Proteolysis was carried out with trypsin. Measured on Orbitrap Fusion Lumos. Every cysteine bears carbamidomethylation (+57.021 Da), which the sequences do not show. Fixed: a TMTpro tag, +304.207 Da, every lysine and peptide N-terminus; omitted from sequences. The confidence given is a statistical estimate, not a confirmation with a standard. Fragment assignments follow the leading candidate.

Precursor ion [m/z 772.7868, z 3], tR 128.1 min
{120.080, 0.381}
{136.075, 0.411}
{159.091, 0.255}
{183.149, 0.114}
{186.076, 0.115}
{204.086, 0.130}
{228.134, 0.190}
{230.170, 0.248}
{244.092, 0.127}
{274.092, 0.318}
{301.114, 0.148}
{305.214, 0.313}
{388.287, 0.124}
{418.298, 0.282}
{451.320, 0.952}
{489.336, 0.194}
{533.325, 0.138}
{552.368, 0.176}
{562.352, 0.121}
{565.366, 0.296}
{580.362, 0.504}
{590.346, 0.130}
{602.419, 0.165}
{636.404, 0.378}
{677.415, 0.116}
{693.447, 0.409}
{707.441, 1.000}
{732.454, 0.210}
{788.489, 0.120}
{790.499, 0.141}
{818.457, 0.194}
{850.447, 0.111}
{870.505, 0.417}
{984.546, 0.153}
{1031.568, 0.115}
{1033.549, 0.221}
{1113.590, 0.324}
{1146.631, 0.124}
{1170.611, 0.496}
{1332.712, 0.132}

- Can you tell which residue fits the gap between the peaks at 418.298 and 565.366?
  Difference 147.068, in line with phenylalanine (F) (residue mass 147.068).

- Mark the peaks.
  120.080 immonium F; 136.075 immonium Y; 228.134 internal IN; 244.092 internal NE; 301.114 internal NEG; 305.214 cleaved tag; 418.298 b1; 451.320 y1; 562.352 y2-18; 565.366 b2; 580.362 y2; 636.404 b3; 693.447 y3; 707.441 b4; 870.505 b5; 984.546 b6; 1113.590 b7; 1170.611 b8

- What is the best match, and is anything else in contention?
  * LFAAYNEGIINLLEK, 99%

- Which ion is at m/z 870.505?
  Assignment for m/z 870.505: b5, i.e. the first 5 residues (LFAAY), charge 1+.